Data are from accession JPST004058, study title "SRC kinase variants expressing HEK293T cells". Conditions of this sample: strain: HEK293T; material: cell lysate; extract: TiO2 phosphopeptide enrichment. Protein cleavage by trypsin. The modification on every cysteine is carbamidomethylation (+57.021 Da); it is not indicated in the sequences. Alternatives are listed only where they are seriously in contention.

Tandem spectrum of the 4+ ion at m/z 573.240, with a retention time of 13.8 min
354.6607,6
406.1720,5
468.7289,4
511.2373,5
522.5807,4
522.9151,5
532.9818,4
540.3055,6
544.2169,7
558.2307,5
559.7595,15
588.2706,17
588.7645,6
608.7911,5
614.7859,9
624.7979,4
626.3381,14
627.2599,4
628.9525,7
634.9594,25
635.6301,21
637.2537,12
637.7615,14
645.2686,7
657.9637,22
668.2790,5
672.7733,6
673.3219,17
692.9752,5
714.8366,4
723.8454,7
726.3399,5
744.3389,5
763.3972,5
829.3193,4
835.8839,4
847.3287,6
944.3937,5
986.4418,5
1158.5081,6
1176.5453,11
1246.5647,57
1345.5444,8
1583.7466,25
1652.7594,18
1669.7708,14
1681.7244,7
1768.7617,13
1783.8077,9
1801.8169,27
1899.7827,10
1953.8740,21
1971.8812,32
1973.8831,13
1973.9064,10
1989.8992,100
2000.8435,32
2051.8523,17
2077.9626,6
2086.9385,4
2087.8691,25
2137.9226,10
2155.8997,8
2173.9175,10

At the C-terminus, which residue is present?
Arginine, i.e. R.

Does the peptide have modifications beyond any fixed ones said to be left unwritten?
Yes, it is modified: phosphorylation on S14.

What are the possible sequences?
DSSTMSHTVAGGGS(ph)GDHSHQVR - firm, 99%

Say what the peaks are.
y11+++ (406.1720), y11-H3PO4++ (559.7595), y12-H3PO4++ (588.2706), y5 (626.3381), y12++ (637.2537), y13++ (672.7733), y14-H3PO4++ (673.3219), y15-H3PO4++ (723.8454), y6 (763.3972), b8-H2O (829.3193), y17-H3PO4++ (835.8839), b8 (847.3287), y13-H3PO4 (1246.5647), y16-H3PO4 (1583.7466), y16 (1681.7244), y17 (1768.7617), y18-H3PO4 (1801.8169), y18 (1899.7827), y20-H3PO4 (1989.8992), y19 (2000.8435), y20 (2087.8691)

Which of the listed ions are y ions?
y5, y6, y11, y12, y13, y16, y17, y18, y19 and y20.

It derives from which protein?
Protein kinase C iota type (PRKCI, P41743), residues 6 to 27.

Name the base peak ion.
mz=1989.8992; ion=y20-H3PO4; description=the last 20 residues (STMSHTVAGGGSGDHSHQVR), charge 1+ after loss of phosphoric acid

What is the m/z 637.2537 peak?
m/z 637.2537 is due to y12++, that is, the last 12 residues (GGGSGDHSHQVR), charge 2+.